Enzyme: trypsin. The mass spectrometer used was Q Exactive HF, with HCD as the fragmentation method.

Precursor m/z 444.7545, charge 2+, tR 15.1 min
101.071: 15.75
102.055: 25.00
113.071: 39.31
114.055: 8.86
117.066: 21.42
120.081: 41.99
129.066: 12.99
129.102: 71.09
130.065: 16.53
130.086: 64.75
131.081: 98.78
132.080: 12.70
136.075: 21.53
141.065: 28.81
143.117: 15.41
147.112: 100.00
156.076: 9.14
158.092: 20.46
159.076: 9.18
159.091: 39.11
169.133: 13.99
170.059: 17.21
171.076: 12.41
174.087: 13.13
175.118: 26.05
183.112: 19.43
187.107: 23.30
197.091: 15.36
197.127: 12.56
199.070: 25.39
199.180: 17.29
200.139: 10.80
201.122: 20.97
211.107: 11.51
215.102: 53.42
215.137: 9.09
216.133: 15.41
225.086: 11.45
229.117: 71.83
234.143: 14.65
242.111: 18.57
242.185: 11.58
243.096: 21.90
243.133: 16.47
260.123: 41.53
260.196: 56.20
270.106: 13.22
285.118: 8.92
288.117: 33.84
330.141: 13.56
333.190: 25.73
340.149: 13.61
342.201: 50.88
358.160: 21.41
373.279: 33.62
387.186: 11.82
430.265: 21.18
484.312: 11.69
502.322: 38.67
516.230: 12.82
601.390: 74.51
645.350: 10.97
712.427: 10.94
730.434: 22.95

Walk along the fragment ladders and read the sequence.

Precursor neutral mass is 887.494 Da (m/z 444.7545, charge state 2+).

y series, reading in from the C-terminus, initial value water plus a proton (19.018):
y1 147.112: +128.094 = K
y2 260.196: +113.084 = L/I
y3 373.279: +113.083 = L/I
y4 502.322: +129.043 = E
y5 601.390: +99.068 = V
y6 730.434: +129.044 = E
Interval from the last y ion to the full peptide (MH+): 158.07 = T with the terminal +57.02

b series, N-terminal end first, starting from the mass of a proton (1.007):
b1 159.076: +158.069 = T with the terminal +57.02
b2 288.117: +129.041 = E
b3 387.186: +99.069 = V
b4 516.230: +129.044 = E
Difference between MH+ less water and the last b ion: 354.26 = a gap, not read here

It matches (cam)-TEVELLK, which is 887.496 Da by calculation. These steps cannot tell L from I.

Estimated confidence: 0.90
Peak assignments: 147.112: y1 | 131.081: a1 | 601.390: y5 | 129.102: y1-18 | 130.086: y1-17 | 260.196: y2 | 342.201: internal VEL | 260.123: a2 | 502.322: y4 | 288.117: b2 | 373.279: y3 | 102.055: imm(E) | 730.434: y6 | 358.160: internal EVE | 340.149: internal EVE-18 | 270.106: b2-18 | 516.230: b4 | 387.186: b3 | 484.312: y4-18 | 242.185: y2-18 | 712.427: y6-18 | 159.076: b1